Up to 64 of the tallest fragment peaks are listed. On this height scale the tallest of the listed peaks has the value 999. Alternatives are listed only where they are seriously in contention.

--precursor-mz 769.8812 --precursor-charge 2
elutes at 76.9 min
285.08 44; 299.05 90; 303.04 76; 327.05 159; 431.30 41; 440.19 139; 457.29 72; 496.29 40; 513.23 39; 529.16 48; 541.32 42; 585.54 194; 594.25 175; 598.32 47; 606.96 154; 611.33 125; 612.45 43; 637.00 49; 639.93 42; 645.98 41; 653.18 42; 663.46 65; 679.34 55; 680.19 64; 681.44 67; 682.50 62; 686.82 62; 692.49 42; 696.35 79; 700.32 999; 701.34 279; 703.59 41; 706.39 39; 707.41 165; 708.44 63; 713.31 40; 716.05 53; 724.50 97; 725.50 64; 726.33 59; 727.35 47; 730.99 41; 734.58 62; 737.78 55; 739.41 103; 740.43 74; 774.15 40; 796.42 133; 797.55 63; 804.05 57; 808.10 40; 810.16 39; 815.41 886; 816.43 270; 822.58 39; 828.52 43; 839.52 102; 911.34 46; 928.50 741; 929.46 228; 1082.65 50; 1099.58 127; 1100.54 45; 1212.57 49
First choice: YYLK[+43.0058]IDPQGDGAR [very likely]
Modifications: carbamylation on K4; Chemical formula: C68H103N19O22; Monoisotopic mass: 1537.7525 Da; Bond coverage: 5 of 12; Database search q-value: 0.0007; Measured neutral mass: 1537.748 Da
Ions assigned:
700.32,y7
815.41,y8 +D
928.50,y9 +I
1099.58,y10 +K[+43.0058]
1212.57,y11 +L
606.96,y11++
327.05,b2 +YY
440.19,b3 +L
611.33,b4 +K[+43.0058]
724.50,b5 +I
839.52,b6 +D
457.29,y5-H2O
594.25,b4-NH3
706.39,b5-H2O
707.41,b5-NH3
299.05,a2
696.35,a5
612.45,b4 13C
701.34,y7 13C
708.44,b5-NH3 13C
816.43,y8 13C
929.46,y9 13C
1100.54,y10 13C

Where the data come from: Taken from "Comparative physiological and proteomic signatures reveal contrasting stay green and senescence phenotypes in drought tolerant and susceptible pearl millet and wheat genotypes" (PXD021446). The study covers Triticum aestivum and [Pennisetum] glaucum subsp. monodii. Conditions of this sample: extract: total protein, SDS-PAGE pre-fractionated, in-gel tryptic digest. Cleavage enzyme: trypsin. MS instrument: LTQ Orbitrap Elite | fragmentation: CID. Fragments were measured at unit resolution, so match them within 0.5 m/z.